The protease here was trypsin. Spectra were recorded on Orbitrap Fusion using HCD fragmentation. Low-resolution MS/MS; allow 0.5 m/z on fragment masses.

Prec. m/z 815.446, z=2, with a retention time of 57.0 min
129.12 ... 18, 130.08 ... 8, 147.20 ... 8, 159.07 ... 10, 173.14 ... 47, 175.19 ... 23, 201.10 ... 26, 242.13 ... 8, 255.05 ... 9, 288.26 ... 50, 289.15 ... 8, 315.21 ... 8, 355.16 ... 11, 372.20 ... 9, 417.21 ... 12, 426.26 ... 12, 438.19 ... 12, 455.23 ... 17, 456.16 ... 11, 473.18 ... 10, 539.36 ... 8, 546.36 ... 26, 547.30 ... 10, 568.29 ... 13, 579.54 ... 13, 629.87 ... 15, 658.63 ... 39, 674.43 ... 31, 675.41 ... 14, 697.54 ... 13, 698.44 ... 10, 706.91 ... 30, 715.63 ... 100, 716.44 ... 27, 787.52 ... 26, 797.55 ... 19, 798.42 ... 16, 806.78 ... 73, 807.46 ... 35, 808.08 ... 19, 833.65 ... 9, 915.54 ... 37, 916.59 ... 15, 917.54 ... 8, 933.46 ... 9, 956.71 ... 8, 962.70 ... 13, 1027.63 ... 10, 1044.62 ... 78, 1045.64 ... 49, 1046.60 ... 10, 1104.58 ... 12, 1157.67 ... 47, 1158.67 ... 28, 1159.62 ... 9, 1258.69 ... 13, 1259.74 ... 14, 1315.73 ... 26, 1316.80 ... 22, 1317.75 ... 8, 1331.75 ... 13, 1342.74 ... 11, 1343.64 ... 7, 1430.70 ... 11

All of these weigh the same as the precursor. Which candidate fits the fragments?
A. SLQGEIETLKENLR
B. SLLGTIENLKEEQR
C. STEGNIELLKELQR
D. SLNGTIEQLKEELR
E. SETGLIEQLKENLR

SLNGTIEQLKEELR, option D. Matched b and y ion counts: 5 for A, 11 for B, 1 for C, 21 for D and 4 for E.

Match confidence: secure
Peak identities: y1 = 175.19, y2 = 288.26, y3 = 417.21, y4 = 546.36, y5 = 674.43, y6 = 787.52, y7 = 915.54, y8 = 1044.62, y9 = 1157.67, y9(2+) = 579.54, y10 = 1258.69, y10(2+) = 629.87, y11 = 1315.73, y11(2+) = 658.63, y12(2+) = 715.63, b2 = 201.10, b3 = 315.21, b4 = 372.20, b5 = 473.18, b9 = 956.71, b12 = 1342.74, y8-NH3 = 1027.63, b4-NH3 = 355.16, b5-H2O = 455.23, b6-H2O = 568.29, a2 = 173.14, p-H2O(2+) = 806.78, y4 13C = 547.30, y5 13C = 675.41, y7 13C = 916.59, y8 13C = 1045.64, y9 13C = 1158.67, y11 13C = 1316.80, b12 13C = 1343.64